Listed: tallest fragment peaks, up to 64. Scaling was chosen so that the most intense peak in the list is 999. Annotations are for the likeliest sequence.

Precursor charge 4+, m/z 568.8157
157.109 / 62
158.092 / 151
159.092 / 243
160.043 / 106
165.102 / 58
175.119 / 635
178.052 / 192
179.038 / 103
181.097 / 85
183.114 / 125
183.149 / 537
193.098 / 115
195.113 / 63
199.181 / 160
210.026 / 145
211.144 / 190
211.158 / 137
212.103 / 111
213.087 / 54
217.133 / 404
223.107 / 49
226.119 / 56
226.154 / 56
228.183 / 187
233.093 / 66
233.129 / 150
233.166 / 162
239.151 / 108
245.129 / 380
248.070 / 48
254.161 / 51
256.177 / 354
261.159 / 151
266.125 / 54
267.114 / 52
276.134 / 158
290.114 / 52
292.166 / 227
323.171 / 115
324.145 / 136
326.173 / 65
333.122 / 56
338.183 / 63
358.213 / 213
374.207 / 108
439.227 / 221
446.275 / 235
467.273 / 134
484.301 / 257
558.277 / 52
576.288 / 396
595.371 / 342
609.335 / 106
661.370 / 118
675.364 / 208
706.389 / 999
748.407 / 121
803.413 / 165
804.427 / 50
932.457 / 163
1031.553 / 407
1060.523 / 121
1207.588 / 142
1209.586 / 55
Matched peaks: {"175.119": "y1", "576.288": "y4", "256.177": "b2", "595.371": "b5", "439.227": "y3", "358.213": "int(PFL)", "675.364": "y5", "228.183": "a2", "803.413": "y6", "932.457": "y7", "158.092": "y1-NH3", "1207.588": "y9", "467.273": "b4", "1060.523": "y8", "239.151": "b2-NH3", "338.183": "y2", "157.109": "y1-H2O", "558.277": "y4-H2O"}
Ranking:
#1 RVPNKPFLIFQEQVHTYR 0.99
Theoretical neutral mass: 2271.2277 Da
Precursor mass error: +2.7 ppm
Bond coverage: 12 of 17

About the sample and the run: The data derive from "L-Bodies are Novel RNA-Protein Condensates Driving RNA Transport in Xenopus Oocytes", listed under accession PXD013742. In terms of species, the sample is from Xenopus laevis. Proteolysis: trypsin. The data come from Q Exactive.